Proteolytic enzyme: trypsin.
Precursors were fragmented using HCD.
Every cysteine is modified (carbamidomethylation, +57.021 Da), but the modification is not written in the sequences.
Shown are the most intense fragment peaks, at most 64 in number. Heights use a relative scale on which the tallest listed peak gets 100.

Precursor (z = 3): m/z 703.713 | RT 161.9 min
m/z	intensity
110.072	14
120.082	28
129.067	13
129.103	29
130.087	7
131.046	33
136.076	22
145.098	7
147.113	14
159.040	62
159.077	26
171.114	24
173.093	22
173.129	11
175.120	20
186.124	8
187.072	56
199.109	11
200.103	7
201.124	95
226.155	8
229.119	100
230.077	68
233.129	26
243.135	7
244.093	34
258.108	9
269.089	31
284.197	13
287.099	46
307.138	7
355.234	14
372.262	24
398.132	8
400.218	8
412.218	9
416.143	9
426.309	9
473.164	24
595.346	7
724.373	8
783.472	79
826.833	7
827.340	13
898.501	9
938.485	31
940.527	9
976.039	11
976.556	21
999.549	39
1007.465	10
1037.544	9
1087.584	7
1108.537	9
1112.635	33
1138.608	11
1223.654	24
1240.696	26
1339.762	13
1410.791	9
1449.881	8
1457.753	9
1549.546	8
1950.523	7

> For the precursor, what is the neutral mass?
Using (m/z − 1.00728) × 3, the mass is 2108.117 Da.

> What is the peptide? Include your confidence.
* (+43.01)-DAGEGLLAVQITDPEGKPKK: 99%

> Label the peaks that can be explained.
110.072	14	unassigned
120.082	28	unassigned
129.067	13	AG internal
129.103	29	y1-18
130.087	7	y1-17
131.046	33	a1
136.076	22	unassigned
145.098	7	unassigned
147.113	14	y1
159.040	62	b1
159.077	26	GE-28 internal
171.114	24	GL internal
173.093	22	unassigned
173.129	11	unassigned
175.120	20	unassigned
186.124	8	GK internal
187.072	56	GE internal
199.109	11	unassigned
200.103	7	unassigned
201.124	95	unassigned
226.155	8	KP internal
229.119	100	unassigned
230.077	68	b2
233.129	26	unassigned
243.135	7	unassigned
244.093	34	GEG internal
258.108	9	AGE internal
269.089	31	b3-18
284.197	13	GLL internal
287.099	46	b3
307.138	7	unassigned
355.234	14	y3-17
372.262	24	y3
398.132	8	b4-18
400.218	8	unassigned
412.218	9	PEGK internal
416.143	9	b4
426.309	9	unassigned
473.164	24	b5
595.346	7	unassigned
724.373	8	unassigned
783.472	79	y7
826.833	7	unassigned
827.340	13	unassigned
898.501	9	y8
938.485	31	unassigned
940.527	9	y18(2+)
976.039	11	y19(2+)
976.556	21	unassigned
999.549	39	y9
1007.465	10	unassigned
1037.544	9	unassigned
1087.584	7	unassigned
1108.537	9	unassigned
1112.635	33	y10
1138.608	11	unassigned
1223.654	24	y11-17
1240.696	26	y11
1339.762	13	y12
1410.791	9	y13
1449.881	8	unassigned
1457.753	9	unassigned
1549.546	8	unassigned
1950.523	7	unassigned

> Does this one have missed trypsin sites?
Missed sites: 1, after K19.

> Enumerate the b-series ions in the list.
b1, b2, b3, b4 and b5.

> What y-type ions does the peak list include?
y1, y3, y7, y8, y9, y10, y11, y12, y13, y18 and y19.